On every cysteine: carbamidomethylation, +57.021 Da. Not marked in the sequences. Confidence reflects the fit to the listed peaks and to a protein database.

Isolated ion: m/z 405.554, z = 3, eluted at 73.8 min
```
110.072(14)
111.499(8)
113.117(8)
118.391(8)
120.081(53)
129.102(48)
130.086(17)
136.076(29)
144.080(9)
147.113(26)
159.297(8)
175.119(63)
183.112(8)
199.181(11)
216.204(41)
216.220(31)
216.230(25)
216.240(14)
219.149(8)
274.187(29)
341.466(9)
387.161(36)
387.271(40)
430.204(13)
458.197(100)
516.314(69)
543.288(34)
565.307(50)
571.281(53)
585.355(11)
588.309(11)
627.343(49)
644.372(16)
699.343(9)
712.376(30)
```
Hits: {"DRDALQEIVR": "99%"}
Monoisotopic mass: 1213.6415 Da | Bonds covered: 7 of 9 | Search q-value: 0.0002 | From protein: Dihydroorotase (pyrC, B9L714) | Location: 214-223 | Precursor neutral mass: 1213.640 Da | Residues the ladder does not order: D1-D3
Marked peaks:
```
110.072(14) <n/a>
111.499(8) <n/a>
113.117(8) <n/a>
118.391(8) <n/a>
120.081(53) <n/a>
129.102(48) <n/a>
130.086(17) <n/a>
136.076(29) <n/a>
144.080(9) <n/a>
147.113(26) <n/a>
159.297(8) <n/a>
175.119(63) <y1>
183.112(8) <n/a>
199.181(11) <n/a>
216.204(41) <n/a>
216.220(31) <n/a>
216.230(25) <n/a>
216.240(14) <n/a>
219.149(8) <n/a>
274.187(29) <y2>
341.466(9) <n/a>
387.161(36) <b3>
387.271(40) <y3>
430.204(13) <a4>
458.197(100) <b4>
516.314(69) <y4>
543.288(34) <a5>
565.307(50) <n/a>
571.281(53) <b5>
585.355(11) <n/a>
588.309(11) <n/a>
627.343(49) <y5-NH3>
644.372(16) <y5>
699.343(9) <b6>
712.376(30) <n/a>
```

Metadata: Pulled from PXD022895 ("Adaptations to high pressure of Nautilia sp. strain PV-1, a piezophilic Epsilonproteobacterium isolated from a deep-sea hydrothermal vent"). Material from Nautilia sp. PV-1 was analysed. Recorded for this sample: strain: PV-1; material: cells; genome: NZ_CP026530. Digest: trypsin. The mass spectrometer used for acquisition was Q Exactive HF.